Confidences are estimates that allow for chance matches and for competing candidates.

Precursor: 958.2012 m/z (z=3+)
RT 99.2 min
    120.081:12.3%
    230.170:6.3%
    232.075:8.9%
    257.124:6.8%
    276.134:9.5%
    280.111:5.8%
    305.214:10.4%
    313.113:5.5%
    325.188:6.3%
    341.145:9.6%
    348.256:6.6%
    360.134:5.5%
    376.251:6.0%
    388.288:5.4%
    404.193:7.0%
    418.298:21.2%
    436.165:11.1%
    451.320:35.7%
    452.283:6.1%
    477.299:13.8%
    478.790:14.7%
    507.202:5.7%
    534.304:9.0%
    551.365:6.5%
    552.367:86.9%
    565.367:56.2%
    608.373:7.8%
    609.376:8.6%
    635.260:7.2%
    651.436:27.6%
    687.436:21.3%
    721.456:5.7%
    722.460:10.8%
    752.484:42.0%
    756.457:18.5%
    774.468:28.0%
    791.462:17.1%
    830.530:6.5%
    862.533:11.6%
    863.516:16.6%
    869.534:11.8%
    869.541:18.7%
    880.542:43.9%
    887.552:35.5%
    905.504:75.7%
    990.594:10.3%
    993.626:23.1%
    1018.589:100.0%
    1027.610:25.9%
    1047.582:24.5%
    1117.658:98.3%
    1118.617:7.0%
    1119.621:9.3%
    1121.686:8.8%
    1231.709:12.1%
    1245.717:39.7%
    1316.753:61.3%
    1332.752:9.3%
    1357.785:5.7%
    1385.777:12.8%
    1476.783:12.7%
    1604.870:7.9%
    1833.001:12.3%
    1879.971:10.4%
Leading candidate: [+304.2071]-LFPENLVQAC[+57.0215]FQQIQTVTK[+304.2071] (99%)
Mods: a TMTpro tag on the N-terminus, carbamidomethylation on C10 and a TMTpro tag on K19; Matched intensity: 69%; Bonds covered: 16 of 18; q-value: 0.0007; Measured neutral mass: 2871.582 Da; Order not shown by the fragments: P3-E4, F11-Q12
Peak assignments: b6 1018.589, b7 1117.658, y2 552.367, b5 905.504, b9 1316.753, b2 565.367, y5 880.542, y4 752.484, b8 1245.717, y1 451.320, y3 651.436, y6 993.626, b1 418.298, b4 791.462, y5-NH3 863.516, b10 1476.783, immonium F 120.081, y5-H2O 862.533, internal C[+57.0215]FQ 436.165, whole tag 305.214, b13 1879.971, a6 990.594, internal PEN 341.145, internal FQ 276.134, internal AC[+57.0215] 232.075, y7 1121.686, internal FQQ 404.193, internal QQ 257.124, internal QAC[+57.0215]F 507.202, internal QAC[+57.0215] 360.134

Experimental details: The sample was sourced from Rattus norvegicus. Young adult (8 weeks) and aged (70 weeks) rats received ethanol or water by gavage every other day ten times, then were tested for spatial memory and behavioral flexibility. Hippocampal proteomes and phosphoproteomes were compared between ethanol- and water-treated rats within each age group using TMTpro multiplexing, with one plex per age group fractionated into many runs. Digestion protease: trypsin. For these measurements the instrument was Q Exactive HF.